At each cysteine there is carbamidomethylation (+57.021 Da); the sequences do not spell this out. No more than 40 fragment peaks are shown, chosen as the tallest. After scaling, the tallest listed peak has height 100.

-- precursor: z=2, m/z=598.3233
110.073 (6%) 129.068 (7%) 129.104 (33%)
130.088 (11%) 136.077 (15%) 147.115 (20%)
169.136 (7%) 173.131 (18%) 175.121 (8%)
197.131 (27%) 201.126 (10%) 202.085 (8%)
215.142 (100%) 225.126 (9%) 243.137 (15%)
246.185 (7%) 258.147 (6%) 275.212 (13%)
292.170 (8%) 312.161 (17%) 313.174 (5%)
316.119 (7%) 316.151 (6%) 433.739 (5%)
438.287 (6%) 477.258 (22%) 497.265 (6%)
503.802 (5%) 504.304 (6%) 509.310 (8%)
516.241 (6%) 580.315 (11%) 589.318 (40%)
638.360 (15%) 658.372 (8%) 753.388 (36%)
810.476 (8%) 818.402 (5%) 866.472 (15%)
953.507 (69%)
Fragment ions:
y1 +K 147.115
y2 +K 275.212
y4 +AY 509.310
y5 +E 638.360
y6 +D 753.388
y7 +L 866.472
y7++ 433.739
y8 +S 953.507
y8++ 477.258
b2 +EI 243.137
y1-H2O 129.104
y1-NH3 130.088
b2-H2O 225.126
b3-H2O 312.161
a2 215.142
parent-H2O++ 589.318
int IS-CO 173.131
int IS 201.126
int YK 292.170
int DEA 316.119
immonium Y 136.077
Best candidate: EISLDEAYKK
Confidence in the match: near certain
Alternative assignments: none close
Modified residues: none | Intensity explained: 77% | Cleavages seen: 7 of 9 | Observed mass: 1194.632 Da

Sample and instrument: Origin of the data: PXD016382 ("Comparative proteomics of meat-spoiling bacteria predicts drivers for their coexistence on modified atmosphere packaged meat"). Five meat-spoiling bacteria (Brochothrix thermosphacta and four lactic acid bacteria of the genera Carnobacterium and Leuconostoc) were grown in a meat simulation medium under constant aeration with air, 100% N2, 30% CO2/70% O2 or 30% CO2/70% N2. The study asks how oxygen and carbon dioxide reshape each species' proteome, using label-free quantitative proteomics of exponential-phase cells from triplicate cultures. The sample: material: bacterial cells; medium: meat simulation medium; time: exponential growth phase. Protease for the digest: trypsin. Instrument used: Q Exactive HF-X. Fragmentation used: HCD.